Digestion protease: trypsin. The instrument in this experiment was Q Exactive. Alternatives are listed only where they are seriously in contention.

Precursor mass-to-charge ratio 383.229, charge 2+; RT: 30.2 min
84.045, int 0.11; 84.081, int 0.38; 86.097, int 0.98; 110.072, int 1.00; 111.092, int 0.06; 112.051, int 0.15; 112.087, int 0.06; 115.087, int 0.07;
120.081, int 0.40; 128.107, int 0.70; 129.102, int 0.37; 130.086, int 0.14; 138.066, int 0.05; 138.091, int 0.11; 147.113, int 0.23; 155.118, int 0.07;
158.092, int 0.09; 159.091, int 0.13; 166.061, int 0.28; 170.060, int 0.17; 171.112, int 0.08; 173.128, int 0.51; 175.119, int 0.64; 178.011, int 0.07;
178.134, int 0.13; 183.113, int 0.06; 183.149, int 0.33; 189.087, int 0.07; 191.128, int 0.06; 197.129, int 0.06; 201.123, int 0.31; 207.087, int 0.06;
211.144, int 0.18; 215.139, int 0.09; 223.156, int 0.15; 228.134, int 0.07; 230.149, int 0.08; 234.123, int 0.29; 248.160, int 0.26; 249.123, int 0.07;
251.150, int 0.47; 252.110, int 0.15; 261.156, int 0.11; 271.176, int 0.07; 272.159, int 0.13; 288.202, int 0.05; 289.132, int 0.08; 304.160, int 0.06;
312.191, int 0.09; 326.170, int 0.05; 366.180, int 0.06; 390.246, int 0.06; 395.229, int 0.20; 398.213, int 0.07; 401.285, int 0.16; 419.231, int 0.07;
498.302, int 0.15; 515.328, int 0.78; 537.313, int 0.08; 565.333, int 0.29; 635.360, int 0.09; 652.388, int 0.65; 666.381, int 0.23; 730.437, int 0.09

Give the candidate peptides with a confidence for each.
1. VTGLFTK (0.98)

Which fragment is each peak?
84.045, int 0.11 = unknown; 84.081, int 0.38 = immonium K-NH3; 86.097, int 0.98 = immonium L/I; 110.072, int 1.00 = unknown; 111.092, int 0.06 = unknown; 112.051, int 0.15 = unknown; 112.087, int 0.06 = unknown; 115.087, int 0.07 = unknown;
120.081, int 0.40 = immonium F; 128.107, int 0.70 = unknown; 129.102, int 0.37 = y1-H2O; 130.086, int 0.14 = y1-NH3; 138.066, int 0.05 = unknown; 138.091, int 0.11 = unknown; 147.113, int 0.23 = y1; 155.118, int 0.07 = unknown;
158.092, int 0.09 = unknown; 159.091, int 0.13 = unknown; 166.061, int 0.28 = unknown; 170.060, int 0.17 = unknown; 171.112, int 0.08 = unknown; 173.128, int 0.51 = a2; 175.119, int 0.64 = unknown; 178.011, int 0.07 = unknown;
178.134, int 0.13 = unknown; 183.113, int 0.06 = b2-H2O; 183.149, int 0.33 = unknown; 189.087, int 0.07 = unknown; 191.128, int 0.06 = unknown; 197.129, int 0.06 = unknown; 201.123, int 0.31 = b2; 207.087, int 0.06 = unknown;
211.144, int 0.18 = unknown; 215.139, int 0.09 = unknown; 223.156, int 0.15 = unknown; 228.134, int 0.07 = unknown; 230.149, int 0.08 = a3; 234.123, int 0.29 = unknown; 248.160, int 0.26 = y2; 249.123, int 0.07 = unknown;
251.150, int 0.47 = unknown; 252.110, int 0.15 = unknown; 261.156, int 0.11 = unknown; 271.176, int 0.07 = unknown; 272.159, int 0.13 = internal TGL; 288.202, int 0.05 = unknown; 289.132, int 0.08 = unknown; 304.160, int 0.06 = unknown;
312.191, int 0.09 = unknown; 326.170, int 0.05 = unknown; 366.180, int 0.06 = unknown; 390.246, int 0.06 = unknown; 395.229, int 0.20 = y3; 398.213, int 0.07 = unknown; 401.285, int 0.16 = unknown; 419.231, int 0.07 = internal TGLF;
498.302, int 0.15 = unknown; 515.328, int 0.78 = unknown; 537.313, int 0.08 = unknown; 565.333, int 0.29 = y5; 635.360, int 0.09 = unknown; 652.388, int 0.65 = unknown; 666.381, int 0.23 = y6; 730.437, int 0.09 = unknown

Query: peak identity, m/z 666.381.
It is y6 at m/z 666.381: the last 6 residues (TGLFTK), charge 1+.

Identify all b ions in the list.
b2.

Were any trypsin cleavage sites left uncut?
No missed sites.